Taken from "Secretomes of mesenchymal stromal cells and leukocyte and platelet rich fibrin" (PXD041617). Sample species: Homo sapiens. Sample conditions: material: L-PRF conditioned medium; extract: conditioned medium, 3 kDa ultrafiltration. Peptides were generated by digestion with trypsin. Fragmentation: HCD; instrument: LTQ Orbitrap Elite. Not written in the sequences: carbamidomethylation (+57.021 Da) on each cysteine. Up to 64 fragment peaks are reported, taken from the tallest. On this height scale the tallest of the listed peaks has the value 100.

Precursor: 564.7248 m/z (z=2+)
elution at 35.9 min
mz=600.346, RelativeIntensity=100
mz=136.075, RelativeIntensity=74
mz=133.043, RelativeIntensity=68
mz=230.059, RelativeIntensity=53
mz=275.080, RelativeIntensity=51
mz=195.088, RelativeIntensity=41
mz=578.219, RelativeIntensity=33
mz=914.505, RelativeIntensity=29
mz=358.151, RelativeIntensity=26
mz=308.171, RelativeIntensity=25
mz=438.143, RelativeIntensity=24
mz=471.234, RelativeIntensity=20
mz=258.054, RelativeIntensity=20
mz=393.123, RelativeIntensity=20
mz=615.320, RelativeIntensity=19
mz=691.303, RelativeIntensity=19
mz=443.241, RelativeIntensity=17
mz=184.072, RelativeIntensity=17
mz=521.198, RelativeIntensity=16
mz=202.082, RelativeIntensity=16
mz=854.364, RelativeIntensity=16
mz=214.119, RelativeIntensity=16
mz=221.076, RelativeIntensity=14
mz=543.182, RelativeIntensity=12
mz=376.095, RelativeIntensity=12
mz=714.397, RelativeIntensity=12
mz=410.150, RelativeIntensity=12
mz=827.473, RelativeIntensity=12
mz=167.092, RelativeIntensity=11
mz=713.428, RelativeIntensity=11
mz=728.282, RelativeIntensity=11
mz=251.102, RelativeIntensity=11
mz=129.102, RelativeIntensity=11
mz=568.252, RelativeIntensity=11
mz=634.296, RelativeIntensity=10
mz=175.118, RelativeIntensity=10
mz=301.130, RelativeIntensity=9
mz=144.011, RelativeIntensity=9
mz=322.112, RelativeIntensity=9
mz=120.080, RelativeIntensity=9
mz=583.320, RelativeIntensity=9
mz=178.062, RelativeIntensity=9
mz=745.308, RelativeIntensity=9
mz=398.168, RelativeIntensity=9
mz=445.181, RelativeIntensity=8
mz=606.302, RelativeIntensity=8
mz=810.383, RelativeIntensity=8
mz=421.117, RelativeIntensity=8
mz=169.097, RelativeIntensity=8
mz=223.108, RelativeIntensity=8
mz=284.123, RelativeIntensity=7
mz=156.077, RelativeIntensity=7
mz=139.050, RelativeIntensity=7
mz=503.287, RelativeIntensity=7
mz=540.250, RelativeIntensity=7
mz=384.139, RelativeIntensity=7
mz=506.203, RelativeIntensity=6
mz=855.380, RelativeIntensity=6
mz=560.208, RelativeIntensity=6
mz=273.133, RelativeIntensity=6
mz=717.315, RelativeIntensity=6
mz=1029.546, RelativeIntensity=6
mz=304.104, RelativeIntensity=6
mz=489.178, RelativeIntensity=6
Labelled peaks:
* 221.076 = y2 +SD
* 384.139 = y3 +Y
* 521.198 = y4 +H
* 578.219 = y5 +G
* 691.303 = y6 +L
* 854.364 = y7 +Y
* 275.080 = b2 +CN
* 438.143 = b3 +Y
* 745.308 = b6 +LGH
* 560.208 = y5-H2O
* 258.054 = b2-NH3
* 421.117 = b3-NH3
* 728.282 = b6-NH3
* 133.043 = a1
* 410.150 = a3
* 717.315 = a6
* 308.171 = int LGH
* 358.151 = int GHY
* 445.181 = int GHYS
* 471.234 = int YLGH
* 136.075 = immonium Y
Shortlist: {"CNYLGHYSD": 0.99}
Modified residues: only the fixed ones
Molecular formula: C48H65N13O17S
Calculated mass: 1127.4342 Da
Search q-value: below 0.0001
Taxon: Homo sapiens
Precursor neutral mass: 1127.435 Da
Termini: one end was not made by the enzyme
Order not fixed by the main ion series: C1-N2, S8-D9